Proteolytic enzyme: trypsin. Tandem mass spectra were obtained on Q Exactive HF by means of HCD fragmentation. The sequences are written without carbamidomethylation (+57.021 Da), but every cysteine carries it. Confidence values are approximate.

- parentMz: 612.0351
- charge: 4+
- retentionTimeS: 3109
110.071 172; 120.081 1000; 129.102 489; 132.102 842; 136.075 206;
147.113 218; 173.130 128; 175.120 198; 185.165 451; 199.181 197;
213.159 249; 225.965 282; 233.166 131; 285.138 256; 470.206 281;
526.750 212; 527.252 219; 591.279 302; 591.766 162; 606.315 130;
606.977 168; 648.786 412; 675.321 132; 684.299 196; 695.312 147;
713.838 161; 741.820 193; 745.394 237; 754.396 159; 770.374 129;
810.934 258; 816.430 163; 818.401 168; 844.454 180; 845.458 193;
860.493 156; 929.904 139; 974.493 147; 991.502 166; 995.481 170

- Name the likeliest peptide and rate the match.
  1. FHDFHSPALEDADFDNKPMVL (confidence 0.99)

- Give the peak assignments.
  120.081: imm. F | 132.102: y1 | 648.786: b11++ | 591.279: b10++ | 470.206: b8++ | 285.138: b2 | 213.159: y2-H2O | 527.252: b9++ iso1 | 526.750: b9++ | 684.299: b5 | 741.820: b13++ | 110.071: imm. H | 816.430: y7 | 695.312: b18+++ | 929.904: b16++

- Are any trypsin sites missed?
  Zero.